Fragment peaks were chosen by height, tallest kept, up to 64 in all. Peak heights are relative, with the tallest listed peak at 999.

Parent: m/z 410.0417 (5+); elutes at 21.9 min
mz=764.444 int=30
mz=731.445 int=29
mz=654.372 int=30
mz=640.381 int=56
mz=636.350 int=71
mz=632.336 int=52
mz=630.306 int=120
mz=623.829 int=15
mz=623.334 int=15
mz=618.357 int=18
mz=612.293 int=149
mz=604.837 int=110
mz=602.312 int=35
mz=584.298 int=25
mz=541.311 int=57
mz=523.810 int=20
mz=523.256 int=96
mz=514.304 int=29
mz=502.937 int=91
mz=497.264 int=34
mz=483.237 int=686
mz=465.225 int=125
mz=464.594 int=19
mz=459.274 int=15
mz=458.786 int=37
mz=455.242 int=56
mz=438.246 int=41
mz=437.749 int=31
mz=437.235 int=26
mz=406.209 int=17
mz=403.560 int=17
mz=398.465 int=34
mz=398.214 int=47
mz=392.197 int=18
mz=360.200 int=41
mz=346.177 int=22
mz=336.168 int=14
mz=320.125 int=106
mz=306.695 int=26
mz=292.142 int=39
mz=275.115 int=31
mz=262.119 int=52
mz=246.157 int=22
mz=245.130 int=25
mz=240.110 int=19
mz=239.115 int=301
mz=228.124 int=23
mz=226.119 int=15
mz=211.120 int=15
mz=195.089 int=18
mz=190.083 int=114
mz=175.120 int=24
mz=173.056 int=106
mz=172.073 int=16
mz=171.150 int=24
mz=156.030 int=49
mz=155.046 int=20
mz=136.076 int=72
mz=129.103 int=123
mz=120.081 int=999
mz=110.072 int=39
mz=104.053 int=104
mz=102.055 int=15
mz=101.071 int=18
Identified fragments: [(175.120, "y1 +R"), (618.357, "y5"), (731.445, "y6 +L"), (458.786, "y8++ +GK"), (604.837, "y10++ +YE"), (403.560, "y10+++"), (654.372, "y11++ +V"), (541.311, "b5"), (640.381, "b6 +V"), (514.304, "y9-H2O++"), (102.055, "E immonium"), (136.076, "Y immonium")]
Candidates, best first: {"VIRDGVVVYEGKLDSLKR": "good, 90%"}
Calculated mass: 2045.1633 Da
Precursor mass error: +4.3 ppm
Explained intensity: 10%
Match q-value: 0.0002
Protein match: Translation initiation factor IF-2 (infB, A0A1M6B4N7)
Residues: 791-808
Stretches of unproven order: V1-G5, Y9-E10, G11-K12, D14-K17

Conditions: The sample comes from Desulfofundulus sp. TPOSR. Peptides were generated by digestion with trypsin. MS instrument: Orbitrap Exploris 480 | fragmentation: HCD.